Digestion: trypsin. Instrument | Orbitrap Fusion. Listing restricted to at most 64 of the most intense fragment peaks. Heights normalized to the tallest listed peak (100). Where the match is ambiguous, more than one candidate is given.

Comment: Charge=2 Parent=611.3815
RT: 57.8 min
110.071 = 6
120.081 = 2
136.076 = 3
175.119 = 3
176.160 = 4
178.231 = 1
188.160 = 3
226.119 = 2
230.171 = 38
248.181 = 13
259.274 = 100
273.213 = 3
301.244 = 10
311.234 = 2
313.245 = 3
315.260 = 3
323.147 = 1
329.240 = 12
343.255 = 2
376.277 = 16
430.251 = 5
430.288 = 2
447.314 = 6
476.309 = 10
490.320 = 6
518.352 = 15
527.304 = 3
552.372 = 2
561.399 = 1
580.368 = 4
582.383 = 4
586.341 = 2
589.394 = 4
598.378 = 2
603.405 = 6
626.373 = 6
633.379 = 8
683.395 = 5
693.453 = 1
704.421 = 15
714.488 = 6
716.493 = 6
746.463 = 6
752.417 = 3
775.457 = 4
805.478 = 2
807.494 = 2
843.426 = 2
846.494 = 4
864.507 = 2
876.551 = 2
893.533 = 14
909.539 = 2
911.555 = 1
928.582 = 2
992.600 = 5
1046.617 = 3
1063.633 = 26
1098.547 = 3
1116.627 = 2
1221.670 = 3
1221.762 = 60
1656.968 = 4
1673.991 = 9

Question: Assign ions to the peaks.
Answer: imm(F) = 120.08 | intact tag = 230.17 | a1 = 301.24 | b1 = 329.24 | y1 = 376.28 | y2-NH3 = 430.29 | y2 = 447.31 | b2 = 476.31 | y3 = 518.35 | a3 = 561.40 | b3 = 589.39 | y4 = 633.38 | b4 = 704.42 | y5 = 746.46 | b5 = 775.46 | b6 = 846.49 | y6 = 893.53 | prec = 1221.76

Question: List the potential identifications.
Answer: [TMT6plex]-VFIDAAK[TMT6plex] (99%)
Probably co-isolated: [TMT6plex]-AEPVGC[Carbamidomethyl]TATILNK[TMT6plex]/3 at m/z 611.34, with b2 = 430.25 | y2 = 490.32 | b3 = 527.30 | y3 = 603.41 | b4 = 626.37 | b5 = 683.40 | y4 = 716.49 | b6 = 843.43